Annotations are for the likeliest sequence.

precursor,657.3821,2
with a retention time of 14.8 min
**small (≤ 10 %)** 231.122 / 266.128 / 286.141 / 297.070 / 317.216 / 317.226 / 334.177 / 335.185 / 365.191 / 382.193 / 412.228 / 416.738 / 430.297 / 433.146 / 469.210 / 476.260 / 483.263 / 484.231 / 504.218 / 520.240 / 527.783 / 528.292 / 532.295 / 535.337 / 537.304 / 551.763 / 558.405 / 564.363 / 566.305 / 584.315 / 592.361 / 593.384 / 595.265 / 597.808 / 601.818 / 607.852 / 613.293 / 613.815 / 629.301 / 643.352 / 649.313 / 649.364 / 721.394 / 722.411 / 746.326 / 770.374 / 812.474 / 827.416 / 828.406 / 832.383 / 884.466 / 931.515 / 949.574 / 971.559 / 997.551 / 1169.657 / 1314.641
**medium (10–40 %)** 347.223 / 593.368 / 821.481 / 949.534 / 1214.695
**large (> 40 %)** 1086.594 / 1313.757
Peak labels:
precursor+ 1313.757
y9+ 1086.594
y8+ 949.534
y10+ 1214.695
y7+ 821.481
b3-H2O+ 347.223
y5+ 593.368
y6+ 722.411
y4+ 430.297
y8-H2O+ 931.515
y10++ 607.852
QVEY internal 520.240
YLG internal 334.177
b8+ 997.551
b5+ 592.361
b7+ 884.466
b6+ 721.394
y3+ 317.216
a5+ 564.363
b4-NH3+ 476.260
b9++ 527.783
HQ internal 266.128
Best match: VKHQVEYLGLK
Certainty: 0.99
Modifications: none; Formula: C61H100N16O16; Monoisotopic mass: 1312.7503 Da; Mass error: -0.5 ppm; Backbone bonds with an ion: 9 of 10; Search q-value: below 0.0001; Taxon: Mus musculus; Order not fixed by the main ion series: L10-K11

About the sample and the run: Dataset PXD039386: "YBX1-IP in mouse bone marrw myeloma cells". Material from Mus musculus was analysed. Cell lysis, YBX1 immunoprecipitation, SDS-PAGE, in-gel reduction (DTT), alkylation (iodoacetamide) and trypsin digestion, peptide extraction with acetonitrile/formic acid; LC-MS/MS on Q Exactive HF. Experimental condition: material: bone marrow myeloma cells; treatment: immunoprecipitation with anti-YBX1 antibody; extract: YBX1 immunoprecipitate, in-gel trypsin digest. Enzyme: trypsin. Instrument: Q Exactive HF (fragmentation by CID).